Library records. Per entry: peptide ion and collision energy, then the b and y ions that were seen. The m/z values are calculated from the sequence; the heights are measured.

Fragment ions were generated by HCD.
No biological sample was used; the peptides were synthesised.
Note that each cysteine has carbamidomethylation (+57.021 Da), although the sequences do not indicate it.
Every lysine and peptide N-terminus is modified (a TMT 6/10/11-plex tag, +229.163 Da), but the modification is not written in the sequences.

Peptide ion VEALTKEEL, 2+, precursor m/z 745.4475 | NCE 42
132.102	10	y1
329.239	709	b1
458.281	999	b2
529.318	849	b3
550.858	110	b6^2+
615.379	110	b7^2+
642.402	460	b4
679.900	80	b8^2+
743.450	210	b5
747.445	170	y4
848.493	220	y5
961.577	90	y6
1032.614	90	y7
1161.656	90	y8

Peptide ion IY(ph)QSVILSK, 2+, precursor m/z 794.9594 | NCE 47
343.254	999	b1
376.276	480	y1
463.308	599	y2
576.392	370	y3
586.284	330	b2
689.476	190	y4
714.343	260	b3
788.544	40	y5
801.375	210	b4
875.576	50	y6
900.443	120	b5
1003.635	20	y7
1013.527	60	b6

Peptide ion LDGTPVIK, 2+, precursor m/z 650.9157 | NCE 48
343.254	420	b1
376.276	509	y1
458.281	999	b2
489.360	300	y2
515.303	110	b3
588.428	20	y3
616.350	80	b4
685.481	200	y4
713.403	10	b5
812.472	40	b6
843.550	70	y6
958.577	20	y7

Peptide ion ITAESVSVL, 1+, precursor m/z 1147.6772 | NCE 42
231.170	20	y2
343.254	999	b1
444.302	889	b2
515.339	539	b3
644.382	919	b4
731.414	480	b5
830.482	60	b6
917.514	50	b7

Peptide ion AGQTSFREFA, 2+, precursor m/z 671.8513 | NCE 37
237.123	400	y2
301.207	729	b1
358.229	250	b2
486.287	480	b3
489.272	999	b7^2+
522.267	110	y4
553.793	679	b8^2+
587.335	549	b4
627.327	440	b9^2+
669.336	100	y5
674.367	879	b5
756.367	170	y6
821.435	370	b6
857.415	220	y7
985.474	110	y8
1042.495	549	y9

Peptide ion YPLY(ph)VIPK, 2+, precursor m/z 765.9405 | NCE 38
376.276	100	y1
393.234	649	b1
473.328	999	y2
490.286	30	b2
569.827	60	y7^2+
586.413	110	y3
603.370	50	b3
685.481	40	y4
846.400	60	b4
928.511	20	y5
945.468	70	b5
1138.647	80	y7

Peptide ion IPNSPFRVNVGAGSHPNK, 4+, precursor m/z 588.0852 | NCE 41
294.189	230	y3^2+
343.254	679	b1
362.719	30	y4^2+
376.276	679	y1
490.319	639	y2
498.775	20	y8^2+
521.306	30	b7^2+
548.309	20	y9^2+
554.350	90	b3
570.840	10	b8^2+
587.371	999	y3
605.331	10	y10^2+
627.861	120	b9^2+
641.382	90	b4
669.696	20	y17^3+
677.396	40	b10^2+
705.906	110	b11^2+
741.425	70	b12^2+
769.936	150	b13^2+
813.452	100	b14^2+
868.484	40	y6
881.981	20	b15^2+
885.503	10	b6
996.542	20	y8

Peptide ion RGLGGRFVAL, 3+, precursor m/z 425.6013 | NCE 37
132.102	999	y1
193.639	333	b1^2+
203.139	500	y2
222.150	200	b2^2+
278.692	33	b3^2+
307.203	33	b4^2+
335.714	166	b5^2+
386.271	33	b1
413.764	266	b6^2+
443.293	33	b2
487.298	133	b7^2+
536.833	166	b8^2+
572.351	67	b9^2+
662.398	33	y6
670.420	67	b5
719.420	266	y7
832.504	67	y8
889.525	133	y9

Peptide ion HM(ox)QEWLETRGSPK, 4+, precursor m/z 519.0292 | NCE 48
184.118	190	b1^2+
237.168	40	y2^2+
257.636	120	b2^2+
321.665	100	b3^2+
367.229	999	b1
376.276	160	y1
386.186	30	b4^2+
387.245	30	y5^2+
437.769	280	y6^2+
473.328	330	y2
502.290	130	y7^2+
514.265	110	b2
558.832	170	y8^2+
560.361	40	y3
617.382	140	y4
642.323	20	b3
651.872	80	y9^2+
716.393	30	y10^2+
771.366	20	b4

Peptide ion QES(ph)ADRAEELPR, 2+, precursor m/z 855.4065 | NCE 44
175.119	999	y1
272.172	799	y2
358.229	909	b1
385.256	639	y3
435.743	170	y7^2+
487.271	519	b2
514.298	360	y4
612.274	60	y10^2+
643.341	60	y5
714.378	380	y6
870.479	160	y7

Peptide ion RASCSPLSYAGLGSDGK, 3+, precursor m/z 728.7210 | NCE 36
193.639	30	b1^2+
272.674	40	b3^2+
352.689	90	b4^2+
376.276	300	y1
386.271	110	b1
396.205	300	b5^2+
403.234	20	y6^2+
433.297	999	y2
444.732	350	b6^2+
457.308	40	b2
501.274	559	b7^2+
544.340	30	b3
544.790	659	b8^2+
548.324	250	y3
626.321	180	b9^2+
635.356	220	y4
661.840	80	b10^2+
690.351	80	b11^2+
692.378	589	y5
704.371	50	b4